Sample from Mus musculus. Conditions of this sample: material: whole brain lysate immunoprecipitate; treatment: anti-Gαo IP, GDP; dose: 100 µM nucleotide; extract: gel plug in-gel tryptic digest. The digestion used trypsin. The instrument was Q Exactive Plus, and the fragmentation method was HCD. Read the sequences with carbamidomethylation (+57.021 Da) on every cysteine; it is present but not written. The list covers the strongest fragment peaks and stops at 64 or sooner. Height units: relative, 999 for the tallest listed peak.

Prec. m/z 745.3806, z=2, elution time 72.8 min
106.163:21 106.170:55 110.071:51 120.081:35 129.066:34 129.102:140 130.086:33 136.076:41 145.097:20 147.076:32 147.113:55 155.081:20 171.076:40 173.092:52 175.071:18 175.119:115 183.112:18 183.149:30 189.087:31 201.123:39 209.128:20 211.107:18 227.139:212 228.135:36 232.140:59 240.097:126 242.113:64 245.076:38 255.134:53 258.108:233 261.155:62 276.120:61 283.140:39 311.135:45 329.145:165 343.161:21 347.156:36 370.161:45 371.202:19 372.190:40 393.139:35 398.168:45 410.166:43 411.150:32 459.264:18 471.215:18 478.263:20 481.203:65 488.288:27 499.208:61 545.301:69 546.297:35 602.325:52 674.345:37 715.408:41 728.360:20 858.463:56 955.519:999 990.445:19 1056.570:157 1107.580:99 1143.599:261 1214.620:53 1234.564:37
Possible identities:
- SSTASTPIAEQIER: 99%
Elemental formula: C61H104N18O25; Monoisotopic mass: 1488.7420 Da; Precursor mass error: +3.1 ppm; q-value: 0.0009; Protein match: Drebrin (Dbn1, Q9QXS6); Organism: Mus musculus; Neutral mass: 1488.747 Da; Cleavage: one end was not made by the enzyme
Fragment assignments:
145.097,int. TA-CO
147.076,a2
155.081,int. TA-H2O
171.076,int. ST-H2O
173.092,int. TA
175.071,b2
175.119,y1
189.087,int. ST
258.108,b3-H2O
276.120,b3
329.145,b4-H2O
347.156,b4
478.263,y8 2+
545.301,y4
674.345,y5
728.360,y6-NH3
858.463,y7
955.519,y8
1056.570,y9
1143.599,y10